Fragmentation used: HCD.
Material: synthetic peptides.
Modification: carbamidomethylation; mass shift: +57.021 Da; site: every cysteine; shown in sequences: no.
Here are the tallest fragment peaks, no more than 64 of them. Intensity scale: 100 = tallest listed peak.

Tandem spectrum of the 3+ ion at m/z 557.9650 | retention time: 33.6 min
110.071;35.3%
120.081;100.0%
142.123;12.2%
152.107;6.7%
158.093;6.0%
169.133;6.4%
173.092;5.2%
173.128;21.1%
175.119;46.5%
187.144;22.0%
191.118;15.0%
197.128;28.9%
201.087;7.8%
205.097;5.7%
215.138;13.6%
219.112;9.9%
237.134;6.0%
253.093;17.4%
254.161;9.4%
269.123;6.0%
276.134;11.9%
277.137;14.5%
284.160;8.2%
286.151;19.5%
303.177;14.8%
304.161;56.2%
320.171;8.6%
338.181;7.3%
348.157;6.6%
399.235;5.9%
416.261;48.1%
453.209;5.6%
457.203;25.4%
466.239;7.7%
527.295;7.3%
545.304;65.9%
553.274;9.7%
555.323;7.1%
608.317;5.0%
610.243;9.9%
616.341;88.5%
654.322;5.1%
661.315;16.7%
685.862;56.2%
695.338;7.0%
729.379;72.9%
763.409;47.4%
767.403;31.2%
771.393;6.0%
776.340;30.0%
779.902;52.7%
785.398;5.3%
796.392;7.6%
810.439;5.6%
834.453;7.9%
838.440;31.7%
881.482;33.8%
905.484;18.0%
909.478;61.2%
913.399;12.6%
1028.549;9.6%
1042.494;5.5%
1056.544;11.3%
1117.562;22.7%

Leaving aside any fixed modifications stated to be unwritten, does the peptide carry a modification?
Nope.

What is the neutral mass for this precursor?
1670.873 Da, from (m/z − 1.00728) × 3.

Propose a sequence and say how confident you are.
{"LTSPRPDAAFAEIQR": "99%"}

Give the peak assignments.
120.081 -> Imm-F; 616.341 -> y(5); 729.379 -> y(13)++; 545.304 -> y(4); 909.478 -> b(9); 685.862 -> y(12)++; 779.902 -> y(14)++; 416.261 -> y(3); 763.409 -> y(6); 175.119 -> y(1); 881.482 -> a(9); 838.440 -> b(8); 767.403 -> b(7); 197.128 -> b(2)-H2O; 1117.562 -> y(10); 187.144 -> a(2); 286.151 -> y(2)-NH3; 905.484 -> y(8); 191.118 -> int(AF-CO); 303.177 -> y(2); 215.138 -> b(2); 1056.544 -> b(10); 219.112 -> int(AF); 1028.549 -> a(10); 254.161 -> int(PR); 284.160 -> b(3)-H2O; 834.453 -> y(7); 201.087 -> int(AE); 466.239 -> int(PRPD); 527.295 -> y(4)-H2O; 555.323 -> b(5); 348.157 -> int(FAE); 158.093 -> y(1)-NH3; 771.393 -> y(14)-NH3++; 399.235 -> y(3)-NH3; 173.092 -> int(AE-CO); 608.317 -> int(PRPDAA)

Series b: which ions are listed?
b2, b5, b7, b8, b9 and b10.

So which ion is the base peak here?
That peak, m/z 120.081, is Imm-F: the immonium ion of phenylalanine.

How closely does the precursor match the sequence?
We calculate m/z 557.9653, so the error is -0.5 ppm.